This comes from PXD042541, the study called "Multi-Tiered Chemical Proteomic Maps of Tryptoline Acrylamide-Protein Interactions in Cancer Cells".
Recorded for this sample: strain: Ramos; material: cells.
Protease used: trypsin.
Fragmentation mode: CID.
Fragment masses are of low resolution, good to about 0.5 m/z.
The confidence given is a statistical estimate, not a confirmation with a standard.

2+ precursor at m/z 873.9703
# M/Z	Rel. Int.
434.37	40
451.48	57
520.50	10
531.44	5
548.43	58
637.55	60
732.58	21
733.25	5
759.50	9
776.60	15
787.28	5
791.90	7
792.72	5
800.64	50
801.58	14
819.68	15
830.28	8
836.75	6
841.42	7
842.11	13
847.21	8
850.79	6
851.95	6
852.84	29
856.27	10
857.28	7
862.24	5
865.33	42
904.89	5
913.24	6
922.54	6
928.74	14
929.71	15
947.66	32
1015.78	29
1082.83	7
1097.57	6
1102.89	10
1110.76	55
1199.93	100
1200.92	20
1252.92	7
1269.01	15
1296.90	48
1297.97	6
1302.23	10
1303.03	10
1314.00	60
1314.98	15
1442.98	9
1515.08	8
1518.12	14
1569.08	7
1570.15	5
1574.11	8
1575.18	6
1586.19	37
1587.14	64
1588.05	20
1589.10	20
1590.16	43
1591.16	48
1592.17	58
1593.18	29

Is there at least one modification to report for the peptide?
Yes - a TMTpro tag on the N-terminus and a TMTpro tag on K9.

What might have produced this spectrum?
(tmtpro)-ENPSSQYWK(tmtpro) (almost certain)

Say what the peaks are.
451.48 y(1)+, 637.55 y(2)+, 800.64 y(3)+, 928.74 y(4)+, 1015.78 y(5)+, 1102.89 y(6)+, 1199.93 y(7)+, 1314.00 y(8)+, 434.37 b(1)+, 548.43 b(2)+, 732.58 b(4)+, 819.68 b(5)+, 947.66 b(6)+, 1110.76 b(7)+, 1296.90 b(8)+, 531.44 b(2)-NH3+, 929.71 b(6)-H2O+, 520.50 a(2)+, 865.33 precursor-H2O++, 1200.92 y(7)+ iso1, 1297.97 b(8)+ iso1, 1314.98 y(8)+ iso1

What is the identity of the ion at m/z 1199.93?
For m/z 1199.93, the assignment is y(7)+: the last 7 residues (PSSQYWK), charge 1+.

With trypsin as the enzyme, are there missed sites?
No.